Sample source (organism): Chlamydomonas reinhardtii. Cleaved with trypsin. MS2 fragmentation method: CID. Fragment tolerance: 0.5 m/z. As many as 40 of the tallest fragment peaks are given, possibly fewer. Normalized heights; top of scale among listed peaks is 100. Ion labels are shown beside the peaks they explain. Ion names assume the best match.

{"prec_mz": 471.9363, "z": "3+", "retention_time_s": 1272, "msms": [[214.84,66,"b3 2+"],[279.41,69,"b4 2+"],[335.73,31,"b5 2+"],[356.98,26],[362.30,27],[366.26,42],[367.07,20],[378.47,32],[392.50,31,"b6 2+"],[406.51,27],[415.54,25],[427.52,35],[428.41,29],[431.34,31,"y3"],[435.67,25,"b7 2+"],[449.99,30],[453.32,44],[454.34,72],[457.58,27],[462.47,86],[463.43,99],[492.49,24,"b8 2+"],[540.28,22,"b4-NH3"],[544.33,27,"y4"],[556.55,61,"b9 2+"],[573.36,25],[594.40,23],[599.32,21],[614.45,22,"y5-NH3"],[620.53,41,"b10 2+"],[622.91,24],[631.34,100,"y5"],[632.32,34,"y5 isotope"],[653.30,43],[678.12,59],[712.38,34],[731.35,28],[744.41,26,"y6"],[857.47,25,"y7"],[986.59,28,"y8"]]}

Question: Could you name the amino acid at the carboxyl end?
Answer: That is arginine (R).

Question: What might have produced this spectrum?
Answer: {"RRDELISLQQR": "very high, 99%"}

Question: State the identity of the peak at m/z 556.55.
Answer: mz=556.55; ion=b9 2+; description=the first 9 residues (RRDELISLQ), charge 2+

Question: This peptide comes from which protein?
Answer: Uncharacterized protein (CHLRE_06g278142v5, A0A2K3DNZ6), residues 435 to 445.